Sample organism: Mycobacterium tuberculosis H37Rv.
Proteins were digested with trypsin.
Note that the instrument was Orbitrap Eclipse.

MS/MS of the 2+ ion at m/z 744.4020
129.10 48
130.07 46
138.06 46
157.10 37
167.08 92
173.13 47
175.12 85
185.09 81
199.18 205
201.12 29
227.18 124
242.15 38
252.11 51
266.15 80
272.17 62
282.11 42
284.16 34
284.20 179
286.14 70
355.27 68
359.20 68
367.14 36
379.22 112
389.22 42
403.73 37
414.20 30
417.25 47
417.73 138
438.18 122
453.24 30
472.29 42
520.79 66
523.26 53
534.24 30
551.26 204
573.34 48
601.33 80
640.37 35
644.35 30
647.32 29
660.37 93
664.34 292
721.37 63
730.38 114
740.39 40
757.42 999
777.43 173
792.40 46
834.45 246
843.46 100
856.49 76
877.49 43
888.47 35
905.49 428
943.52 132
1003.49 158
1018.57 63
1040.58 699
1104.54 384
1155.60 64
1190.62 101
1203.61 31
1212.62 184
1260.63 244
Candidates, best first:
1. LLGVTC[+57.0215]LEELSPR picked at isotope +1	highly likely, 90%
Calculated monoisotopic mass: 1485.7861 Da | Share of listed intensity explained: 38% | Precursor neutral mass: 1486.789 Da (M+1 peak) | Residues the ladder does not order: none
Labelled peaks: 175.12 y1; 272.17 y2; 359.20 y3; 472.29 y4; 601.33 y5; 730.38 y6; 843.46 y7; 1003.49 y8; 1104.54 y9; 1203.61 y10; 1260.63 y11; 227.18 b2; 284.20 b3; 644.35 b6; 757.42 b7; 199.18 a2
Another precursor seems to contribute: NHDAILLGAIGDPSVPSGVLER, 3+, precursor 744.07. Ions: 252.11 b2; 367.14 b3; 417.25 y3; 438.18 b4; 551.26 b5; 573.34 y5; 660.37 y6; 664.34 b6; 777.43 b7; 834.45 b8; 856.49 y8; 905.49 b9; 943.52 y9; 1018.57 b10; 1040.58 y10; 1155.60 y11; 1190.62 b12; 1212.62 y12